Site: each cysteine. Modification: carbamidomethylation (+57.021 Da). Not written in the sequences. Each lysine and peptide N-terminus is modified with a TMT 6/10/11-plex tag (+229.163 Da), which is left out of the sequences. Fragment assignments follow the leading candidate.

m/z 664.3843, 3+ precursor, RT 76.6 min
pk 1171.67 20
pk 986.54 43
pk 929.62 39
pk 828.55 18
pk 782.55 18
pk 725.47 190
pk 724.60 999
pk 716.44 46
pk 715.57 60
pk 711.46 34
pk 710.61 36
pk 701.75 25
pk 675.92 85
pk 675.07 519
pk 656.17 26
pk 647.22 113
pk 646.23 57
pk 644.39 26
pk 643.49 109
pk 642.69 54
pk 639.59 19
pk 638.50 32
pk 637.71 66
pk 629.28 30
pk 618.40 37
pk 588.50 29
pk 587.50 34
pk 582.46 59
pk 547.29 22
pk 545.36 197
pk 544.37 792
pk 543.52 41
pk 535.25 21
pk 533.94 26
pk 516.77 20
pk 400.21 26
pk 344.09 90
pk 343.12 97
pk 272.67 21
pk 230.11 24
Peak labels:
724.60: b(12)^2+
544.37: y(3)
675.07: b(11)^2+
545.36: y(3) isotope
643.49: y(4)
715.57: b(12)-H2O^2+
582.46: b(9)^2+
644.39: y(4) isotope
535.25: b(3)
272.67: y(3)^2+
516.77: b(8)^2+
1171.67: y(9)
828.55: y(6)
Candidates: {"AAYPSTVLMNAVPAK": "good, 90%"}
Modified residues: only the fixed ones; Monoisotopic mass: 1990.1327 Da; Precursor mass error: -0.8 ppm; Matched intensity: 68%; Bond coverage: 6 of 14; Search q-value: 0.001; Protein match: Histidinol dehydrogenase (hisD, Q5MZ26); Species: Synechococcus sp.; Precursor neutral mass: 1990.131 Da; Order not fixed by the main ion series: A1-Y3, P4-T6, V7-L8, N10-A11, P13-K15

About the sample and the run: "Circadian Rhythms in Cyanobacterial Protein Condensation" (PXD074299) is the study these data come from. The biological material was derived from Synechococcus elongatus PCC 7942 = FACHB-805. The study asks how the circadian clock controls glycogen metabolism in the cyanobacterium Synechococcus elongatus PCC 7942, focusing on rhythmic condensation of glycogen synthase GlgA. Cells collected at dawn and dusk were separated into insoluble pellet and soluble supernatant fractions, and their proteomes were compared by TMT-labelled quantitative proteomics. The sample: strain: PCC 7942; time: dusk; extract: soluble supernatant fraction. Digestion enzyme: trypsin. Acquired on Orbitrap Fusion Lumos with CID. The fragment scans are low resolution (about ±0.5 m/z).